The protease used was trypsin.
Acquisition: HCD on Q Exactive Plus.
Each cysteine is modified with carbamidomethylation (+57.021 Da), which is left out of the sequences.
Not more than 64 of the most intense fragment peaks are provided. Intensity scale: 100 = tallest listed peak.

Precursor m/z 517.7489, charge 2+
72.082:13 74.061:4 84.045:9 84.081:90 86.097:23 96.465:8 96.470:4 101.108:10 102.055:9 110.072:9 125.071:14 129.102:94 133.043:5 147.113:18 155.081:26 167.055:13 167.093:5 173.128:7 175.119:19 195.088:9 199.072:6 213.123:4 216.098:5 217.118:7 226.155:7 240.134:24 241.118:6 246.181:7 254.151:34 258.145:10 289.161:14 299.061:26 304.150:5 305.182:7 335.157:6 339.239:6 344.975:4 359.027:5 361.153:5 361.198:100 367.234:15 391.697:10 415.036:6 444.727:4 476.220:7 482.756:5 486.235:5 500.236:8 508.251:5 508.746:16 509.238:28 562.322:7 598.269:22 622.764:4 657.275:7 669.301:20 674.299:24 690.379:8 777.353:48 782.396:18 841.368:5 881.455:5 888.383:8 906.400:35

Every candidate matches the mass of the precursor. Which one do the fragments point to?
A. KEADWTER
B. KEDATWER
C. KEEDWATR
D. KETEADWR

D, that is, KETEADWR. Totals of matched b and y ions: 4 for A, 4 for B, 4 for C and 6 for D.

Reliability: high
Ions assigned: 175.119 -> y1 +R, 361.198 -> y2 +W, 777.353 -> y6, 906.400 -> y7 +E, 258.145 -> b2 +KE, 674.299 -> b6, 888.383 -> y7-H2O, 240.134 -> b2-H2O, 241.118 -> b2-NH3, 657.275 -> b6-NH3, 101.108 -> a1, 508.746 -> precursor-H2O²⁺, 509.238 -> precursor-NH3²⁺, 74.061 -> T immonium, 84.045 -> E-H2O immonium, 84.081 -> K-NH3 immonium, 102.055 -> E immonium